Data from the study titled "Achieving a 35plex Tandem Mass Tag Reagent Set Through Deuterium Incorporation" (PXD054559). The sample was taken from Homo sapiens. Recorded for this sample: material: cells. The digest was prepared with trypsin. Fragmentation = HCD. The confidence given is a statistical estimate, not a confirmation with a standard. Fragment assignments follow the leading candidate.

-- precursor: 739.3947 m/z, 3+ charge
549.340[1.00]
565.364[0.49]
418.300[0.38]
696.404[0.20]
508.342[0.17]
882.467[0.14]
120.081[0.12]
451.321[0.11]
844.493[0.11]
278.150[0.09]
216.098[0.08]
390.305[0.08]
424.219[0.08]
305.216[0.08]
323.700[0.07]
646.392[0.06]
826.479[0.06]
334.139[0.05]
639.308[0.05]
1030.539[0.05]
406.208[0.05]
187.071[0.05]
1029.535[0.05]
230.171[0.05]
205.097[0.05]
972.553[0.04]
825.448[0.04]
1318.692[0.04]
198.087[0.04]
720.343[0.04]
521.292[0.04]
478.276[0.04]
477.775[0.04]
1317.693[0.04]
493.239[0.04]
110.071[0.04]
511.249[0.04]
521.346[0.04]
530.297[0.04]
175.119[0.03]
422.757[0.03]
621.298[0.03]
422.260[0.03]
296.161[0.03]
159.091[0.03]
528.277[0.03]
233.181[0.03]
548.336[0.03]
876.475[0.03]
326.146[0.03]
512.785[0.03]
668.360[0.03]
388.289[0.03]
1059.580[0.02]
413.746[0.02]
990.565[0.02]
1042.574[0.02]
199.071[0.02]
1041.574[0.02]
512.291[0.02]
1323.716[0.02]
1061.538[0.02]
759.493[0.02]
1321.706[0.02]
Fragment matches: 120.081 = immonium F; 187.071 = GE internal; 198.087 = QS-H2O internal; 205.097 = FG internal; 216.098 = QS internal; 278.150 = PPT-H2O internal; 296.161 = PPT internal; 305.216 = cleaved tag; 334.139 = FGE internal; 390.305 = a1; 418.300 = b1; 424.219 = PPTQ internal; 451.321 = y1; 508.342 = y2; 511.249 = PPTQS internal; 521.346 = a2; 548.336 = y3-NH3; 549.340 = b2; 565.364 = y3; 639.308 = PPTQSQ internal; 646.392 = b3; 696.404 = y4; 825.448 = y5; 826.479 = b5-H2O; 844.493 = b5; 882.467 = y6; 972.553 = b6; 1029.535 = y7; 1030.539 = y7 isotope; 1041.574 = b7-H2O; 1042.574 = b7-H2O isotope; 1059.580 = b7; 1317.693 = b9-NH3; 1318.692 = b9-NH3 isotope
Suggested sequence: [TMTpro]-IMPPTQSQFGEMGGK[TMTpro] (99%)
Modifications: a TMTpro tag on the N-terminus and a TMTpro tag on K15
Chemical formula: C85[13C]14H160N20[15N]4O28S2
Taxon: Homo sapiens
Order taken from the database: P4-T5